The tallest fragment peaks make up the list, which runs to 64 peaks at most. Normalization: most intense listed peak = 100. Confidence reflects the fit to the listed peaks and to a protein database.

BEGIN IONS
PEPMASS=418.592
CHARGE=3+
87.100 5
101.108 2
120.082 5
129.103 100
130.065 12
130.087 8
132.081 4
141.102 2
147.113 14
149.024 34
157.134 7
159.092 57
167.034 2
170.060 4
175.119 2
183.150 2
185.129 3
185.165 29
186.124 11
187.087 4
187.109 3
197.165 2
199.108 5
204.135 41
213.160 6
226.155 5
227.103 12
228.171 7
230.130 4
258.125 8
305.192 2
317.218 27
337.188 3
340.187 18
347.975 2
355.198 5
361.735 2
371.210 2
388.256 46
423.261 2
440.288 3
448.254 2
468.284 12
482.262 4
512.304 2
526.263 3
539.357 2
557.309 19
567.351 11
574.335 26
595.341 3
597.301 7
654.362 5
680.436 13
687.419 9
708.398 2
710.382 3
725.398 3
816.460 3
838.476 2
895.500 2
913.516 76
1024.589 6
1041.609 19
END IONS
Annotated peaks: 129.10 y1-H2O; 913.52 y8; 159.09 immonium W; 388.26 y4; 204.14 y2; 185.17 a2; 317.22 y3; 574.34 y5; 1041.61 y9; 557.31 y5-NH3; 340.19 PEL internal; 147.11 y1; 680.44 b6; 227.10 PE internal; 468.28 KPEL internal; 567.35 b5; 186.12 y2-H2O; 687.42 y6; 258.13 WA internal; 130.09 y1-NH3; 157.13 AL-CO internal; 597.30 PELWA internal; 228.17 VK internal; 1024.59 y9-NH3; 213.16 b2; 199.11 PE-CO internal; 226.16 KP internal; 355.20 KPE internal; 230.13 WA-CO internal; 185.13 AL internal; 187.11 y2-NH3; 816.46 y7; 526.26 PELW internal; 337.19 KPE-H2O internal; 101.11 immonium K; 371.21 LWA internal; 539.36 a5; 512.30 y9-H2O^2; 448.25 y8-H2O^2; 895.50 y8-H2O
Best hit: LVKPELWALGK
Assignment confidence: almost certain, 99%
Mods: none | Calculated monoisotopic mass: 1252.7543 Da | Intensity explained: 85% | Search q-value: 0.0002 | Taxon: Enterobacter cloacae | Neutral mass: 1252.754 Da | Residues the ladder does not order: L1-V2

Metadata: Organism: Enterobacter cloacae. Conditions of this sample: strain: ATCC 23355; material: cell lysate; extract: streptavidin enrichment of click-labelled proteins. Enzyme used for proteolysis: trypsin. Mass spectrometer: Q Exactive Plus. These are deconvoluted peaks, so an ion of higher charge, the precursor included, can appear at its 1+ m/z.